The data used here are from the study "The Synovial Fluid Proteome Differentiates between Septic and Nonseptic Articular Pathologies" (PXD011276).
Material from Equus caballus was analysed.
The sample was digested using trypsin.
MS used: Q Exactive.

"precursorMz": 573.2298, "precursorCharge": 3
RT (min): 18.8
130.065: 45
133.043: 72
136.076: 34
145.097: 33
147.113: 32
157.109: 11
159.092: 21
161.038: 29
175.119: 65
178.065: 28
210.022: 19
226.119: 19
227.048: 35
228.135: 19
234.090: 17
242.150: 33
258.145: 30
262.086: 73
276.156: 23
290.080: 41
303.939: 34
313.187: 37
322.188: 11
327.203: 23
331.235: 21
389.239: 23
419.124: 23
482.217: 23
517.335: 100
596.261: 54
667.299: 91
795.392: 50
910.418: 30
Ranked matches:
- TC[Carbamidomethyl]C[Carbamidomethyl]EEQDKANC[Carbamidomethyl]FR: 99%
Molecular formula: C66H104N22O26S3; Error: +1.2 ppm; Matched intensity: 43%; Bond coverage: 8 of 12; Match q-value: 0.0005
Labelled peaks:
130.065: 45 = unknown
133.043: 72 = immonium C(cam)
136.076: 34 = unknown
145.097: 33 = unknown
147.113: 32 = unknown
157.109: 11 = y1-H2O
159.092: 21 = unknown
161.038: 29 = unknown
175.119: 65 = y1
178.065: 28 = unknown
210.022: 19 = unknown
226.119: 19 = unknown
227.048: 35 = unknown
228.135: 19 = unknown
234.090: 17 = a2
242.150: 33 = unknown
258.145: 30 = unknown
262.086: 73 = b2
276.156: 23 = unknown
290.080: 41 = unknown
303.939: 34 = unknown
313.187: 37 = unknown
322.188: 11 = y2
327.203: 23 = unknown
331.235: 21 = unknown
389.239: 23 = unknown
419.124: 23 = internal C[Carbamidomethyl]EE
482.217: 23 = y3
517.335: 100 = unknown
596.261: 54 = y4
667.299: 91 = y5
795.392: 50 = y6
910.418: 30 = y7